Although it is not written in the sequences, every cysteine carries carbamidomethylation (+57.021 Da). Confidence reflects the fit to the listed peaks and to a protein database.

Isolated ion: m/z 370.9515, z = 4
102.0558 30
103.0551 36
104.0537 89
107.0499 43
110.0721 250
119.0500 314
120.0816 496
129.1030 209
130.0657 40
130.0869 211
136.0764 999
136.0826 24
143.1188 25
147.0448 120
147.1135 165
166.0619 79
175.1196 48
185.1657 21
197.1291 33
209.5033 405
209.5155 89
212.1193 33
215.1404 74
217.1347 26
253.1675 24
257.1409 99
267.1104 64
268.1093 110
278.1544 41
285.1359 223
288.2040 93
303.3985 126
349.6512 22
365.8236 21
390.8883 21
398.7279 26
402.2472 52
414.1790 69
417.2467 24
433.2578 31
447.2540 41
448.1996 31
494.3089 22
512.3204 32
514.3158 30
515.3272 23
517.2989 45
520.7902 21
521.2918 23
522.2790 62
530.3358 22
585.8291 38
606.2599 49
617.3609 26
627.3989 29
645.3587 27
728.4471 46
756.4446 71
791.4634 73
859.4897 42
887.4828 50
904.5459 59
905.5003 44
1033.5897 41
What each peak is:
m/z 136.0764: immonium Y
m/z 120.0816: immonium F
m/z 110.0721: immonium H
m/z 285.1359: FH internal
m/z 130.0869: y1-NH3
m/z 129.1030: y1-H2O
m/z 147.1135: y1
m/z 257.1409: FH-CO internal
m/z 104.0537: immonium M
m/z 791.4634: y6
m/z 414.1790: FHE internal
m/z 267.1104: HE internal
m/z 522.2790: y4
m/z 904.5459: y7
m/z 517.2989: y8 2+
m/z 278.1544: y2
m/z 1033.5897: y8
m/z 585.8291: y9 2+
m/z 512.3204: EILR internal
m/z 448.1996: b3
m/z 102.0558: immonium E
m/z 514.3158: LRPF internal
m/z 390.8883: y9 3+
Peptide call: YFHEILRPFMK
Estimated confidence: almost certain, 99%
Formula: C72H105N17O15S; Calculated monoisotopic mass: 1479.7697 Da; Cleavages seen: 7 of 10; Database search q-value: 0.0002; From protein: Acyl-coenzyme A oxidase (Acox57D-p, Q7K0I0); Location: 664-674; Taxon: Drosophila melanogaster

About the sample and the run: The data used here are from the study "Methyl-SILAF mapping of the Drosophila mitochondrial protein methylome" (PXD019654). The origin of the sample is Drosophila melanogaster. The study maps mitochondrial protein methylation in Drosophila larvae using stable isotope labelling of amino acids in flies (methyl-SILAF) on holidic food. These runs appear to test whether folate species contribute methyl groups to proteins: larvae were fed heavy-labelled serine and total lysates were compared with a background run. Cleavage enzyme: trypsin. Dissociation method: HCD.